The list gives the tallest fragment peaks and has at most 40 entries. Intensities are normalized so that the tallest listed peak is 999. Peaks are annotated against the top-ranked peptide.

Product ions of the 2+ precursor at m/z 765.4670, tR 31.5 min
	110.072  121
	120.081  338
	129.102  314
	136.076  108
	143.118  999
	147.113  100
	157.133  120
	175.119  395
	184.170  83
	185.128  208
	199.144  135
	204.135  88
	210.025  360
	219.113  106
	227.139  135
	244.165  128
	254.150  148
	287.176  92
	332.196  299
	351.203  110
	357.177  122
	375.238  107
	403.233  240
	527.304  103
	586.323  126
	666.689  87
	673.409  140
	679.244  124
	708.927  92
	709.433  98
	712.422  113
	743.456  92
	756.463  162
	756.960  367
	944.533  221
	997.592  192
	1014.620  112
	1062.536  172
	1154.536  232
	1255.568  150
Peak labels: y(1) at 175.119, y(9) at 1014.620, y(12)^2 at 673.409, y(13)^2 at 708.927, b(2) at 185.128, b(3) at 332.196, b(4) at 403.233, y(5)-NH3 at 527.304, y(6)-NH3 at 712.422, y(9)-NH3 at 997.592, a(2) at 157.133, a(4) at 375.238, p-H2O^2 at 756.463, p-NH3^2 at 756.960, F immonium at 120.081, y(13)^2 13C at 709.433
Proposed sequence: IAFAITAIK[Carbamidomethyl]GVGRR
Confidence: 35%
Other contenders: anything else (confidence 65%)
Neutral mass: 1528.919 Da

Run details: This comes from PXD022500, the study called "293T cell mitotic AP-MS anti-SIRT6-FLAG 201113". The biological material was derived from Homo sapiens. Sample conditions: strain: HEK293T; material: cells; treatment: paclitaxel (mitotic arrest); time: mitosis; medium: DMEM with 10% fetal bovine serum; extract: anti-FLAG immunoprecipitation, in-gel digest. The digest was prepared with trypsin. MS2 spectra: HCD, acquired on Q Exactive HF.